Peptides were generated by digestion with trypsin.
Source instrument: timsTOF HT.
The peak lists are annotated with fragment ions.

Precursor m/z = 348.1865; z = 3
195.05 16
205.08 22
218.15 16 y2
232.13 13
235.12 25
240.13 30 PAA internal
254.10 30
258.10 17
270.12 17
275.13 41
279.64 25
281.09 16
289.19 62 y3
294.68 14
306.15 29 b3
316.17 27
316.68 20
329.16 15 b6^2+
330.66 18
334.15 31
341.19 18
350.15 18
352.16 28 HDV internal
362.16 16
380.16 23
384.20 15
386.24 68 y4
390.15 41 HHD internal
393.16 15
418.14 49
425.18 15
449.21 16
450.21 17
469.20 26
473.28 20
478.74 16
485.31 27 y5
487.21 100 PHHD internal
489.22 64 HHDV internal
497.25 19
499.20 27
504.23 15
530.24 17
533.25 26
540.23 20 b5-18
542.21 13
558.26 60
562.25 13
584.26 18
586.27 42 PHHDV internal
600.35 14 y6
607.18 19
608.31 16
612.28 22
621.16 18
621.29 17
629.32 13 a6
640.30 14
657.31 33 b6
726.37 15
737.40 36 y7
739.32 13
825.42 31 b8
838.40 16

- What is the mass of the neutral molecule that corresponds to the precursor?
  1041.538 Da, from (m/z − 1.00728) × 3.

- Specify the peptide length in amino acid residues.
  The peptide is 10 residues long.

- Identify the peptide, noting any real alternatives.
  APHHDVPAAK (confidence 98%)

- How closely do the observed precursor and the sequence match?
  The calculated m/z equals 348.1858; accordingly, the error equals +2.0 ppm.

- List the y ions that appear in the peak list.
  y2, y3, y4, y5, y6 and y7.